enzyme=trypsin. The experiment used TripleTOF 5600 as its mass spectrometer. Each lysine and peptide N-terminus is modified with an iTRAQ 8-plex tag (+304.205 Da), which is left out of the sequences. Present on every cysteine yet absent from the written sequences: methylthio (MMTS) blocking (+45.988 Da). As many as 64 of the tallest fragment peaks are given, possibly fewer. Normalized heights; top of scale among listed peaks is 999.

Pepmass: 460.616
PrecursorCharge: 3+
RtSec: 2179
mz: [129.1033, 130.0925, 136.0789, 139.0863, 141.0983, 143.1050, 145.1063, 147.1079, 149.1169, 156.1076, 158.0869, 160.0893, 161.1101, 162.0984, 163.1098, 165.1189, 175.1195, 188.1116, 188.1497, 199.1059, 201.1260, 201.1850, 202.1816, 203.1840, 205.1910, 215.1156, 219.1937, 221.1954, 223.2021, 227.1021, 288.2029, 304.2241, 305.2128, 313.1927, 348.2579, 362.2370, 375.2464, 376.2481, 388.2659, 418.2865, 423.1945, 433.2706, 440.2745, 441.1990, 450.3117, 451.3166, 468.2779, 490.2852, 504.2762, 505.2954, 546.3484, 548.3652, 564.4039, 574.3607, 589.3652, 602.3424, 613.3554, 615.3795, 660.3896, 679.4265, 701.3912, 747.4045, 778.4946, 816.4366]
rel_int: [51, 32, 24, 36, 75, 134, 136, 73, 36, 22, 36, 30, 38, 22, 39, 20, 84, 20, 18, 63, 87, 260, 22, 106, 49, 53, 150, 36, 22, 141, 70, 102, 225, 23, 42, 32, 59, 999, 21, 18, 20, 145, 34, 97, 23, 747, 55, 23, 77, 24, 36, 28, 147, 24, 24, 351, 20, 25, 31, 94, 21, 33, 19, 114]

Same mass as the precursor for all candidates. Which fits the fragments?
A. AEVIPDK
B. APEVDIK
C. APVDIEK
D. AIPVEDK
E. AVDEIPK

B; APEVDIK. Matching b and y ions: 3 for A, 7 for B, 2 for C, 2 for D and 3 for E.

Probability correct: 0.98
Peak assignments: [(199.1059, "int. PE-CO"), (227.1021, "int. PE"), (305.2128, "intact tag"), (376.2481, "b1"), (441.1990, "int. PEVD"), (451.3166, "y1"), (564.4039, "y2"), (602.3424, "b3"), (679.4265, "y3"), (778.4946, "y4"), (816.4366, "b5")]